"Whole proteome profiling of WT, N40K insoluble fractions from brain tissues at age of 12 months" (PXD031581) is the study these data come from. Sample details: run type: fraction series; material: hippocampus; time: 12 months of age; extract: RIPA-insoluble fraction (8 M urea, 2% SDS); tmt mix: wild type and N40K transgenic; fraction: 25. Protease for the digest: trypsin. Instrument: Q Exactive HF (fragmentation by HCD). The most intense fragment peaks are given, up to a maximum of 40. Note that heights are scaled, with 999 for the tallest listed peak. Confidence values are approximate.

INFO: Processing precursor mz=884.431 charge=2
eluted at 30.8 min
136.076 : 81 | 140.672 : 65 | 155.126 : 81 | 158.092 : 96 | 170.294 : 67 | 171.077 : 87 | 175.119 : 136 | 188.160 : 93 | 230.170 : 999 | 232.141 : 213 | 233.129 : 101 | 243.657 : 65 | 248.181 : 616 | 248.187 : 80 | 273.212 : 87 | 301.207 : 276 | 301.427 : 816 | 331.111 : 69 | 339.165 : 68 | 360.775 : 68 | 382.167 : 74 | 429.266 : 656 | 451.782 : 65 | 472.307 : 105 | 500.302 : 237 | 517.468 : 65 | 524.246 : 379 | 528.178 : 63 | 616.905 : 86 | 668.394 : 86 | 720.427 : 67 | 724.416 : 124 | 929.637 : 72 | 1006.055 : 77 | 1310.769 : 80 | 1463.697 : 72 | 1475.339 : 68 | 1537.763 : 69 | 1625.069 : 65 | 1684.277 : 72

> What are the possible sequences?
[TMT6plex]-AQAPASPYNDYEGR (near certain)

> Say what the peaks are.
175.119	y1 +R
232.141	y2 +G
524.246	y4 +YE
301.207	b1 +[TMT6plex]-A
429.266	b2 +Q
500.302	b3 +A
668.394	b5 +PA
158.092	y1-NH3
273.212	a1
472.307	a3
136.076	imm(Y)
230.170	cleaved tag

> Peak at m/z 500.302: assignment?
The identity of the m/z 500.302 peak is b3: the first 3 residues (AQA), charge 1+.

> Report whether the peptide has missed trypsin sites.
The peptide contains none.

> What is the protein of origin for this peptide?
Retinoic acid-induced protein 3 (Gprc5a, Q8BHL4), residues 339 to 352.

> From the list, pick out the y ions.
y1, y2 and y4.